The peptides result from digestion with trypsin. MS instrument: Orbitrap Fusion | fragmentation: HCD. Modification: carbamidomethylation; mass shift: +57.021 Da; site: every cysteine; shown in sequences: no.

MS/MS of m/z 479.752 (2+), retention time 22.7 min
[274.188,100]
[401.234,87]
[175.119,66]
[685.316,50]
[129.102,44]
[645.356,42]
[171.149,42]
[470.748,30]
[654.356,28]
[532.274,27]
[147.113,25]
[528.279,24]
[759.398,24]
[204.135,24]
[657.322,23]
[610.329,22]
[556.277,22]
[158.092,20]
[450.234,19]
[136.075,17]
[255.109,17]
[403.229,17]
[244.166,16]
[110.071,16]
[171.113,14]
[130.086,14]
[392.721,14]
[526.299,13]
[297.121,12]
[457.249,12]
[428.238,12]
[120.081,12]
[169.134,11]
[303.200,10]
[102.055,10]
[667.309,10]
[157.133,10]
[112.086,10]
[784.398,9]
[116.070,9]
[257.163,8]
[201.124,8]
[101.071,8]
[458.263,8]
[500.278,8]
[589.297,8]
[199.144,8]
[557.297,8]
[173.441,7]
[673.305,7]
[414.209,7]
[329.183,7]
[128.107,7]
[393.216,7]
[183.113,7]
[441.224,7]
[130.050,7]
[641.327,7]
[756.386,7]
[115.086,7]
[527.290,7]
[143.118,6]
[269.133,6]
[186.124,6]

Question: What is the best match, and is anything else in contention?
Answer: (ac)-DRLEEVR
Probability: 0.85

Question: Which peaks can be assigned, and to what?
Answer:
102.06	imm(E)
112.09	imm(R-NH3)
130.05	a1
158.09	y1-NH3
175.12	y1
257.16	y2-NH3
274.19	y2
297.12	b2-NH3
392.72	y6-NH3^2
401.23	y6^2
403.23	y3
470.75	precursor-H2O^2
528.28	a4
532.27	y4
556.28	b4
645.36	y5
657.32	a5
667.31	b5-H2O
685.32	b5
756.39	a6
784.40	b6

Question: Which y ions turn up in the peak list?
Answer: y1, y2, y3, y4, y5 and y6.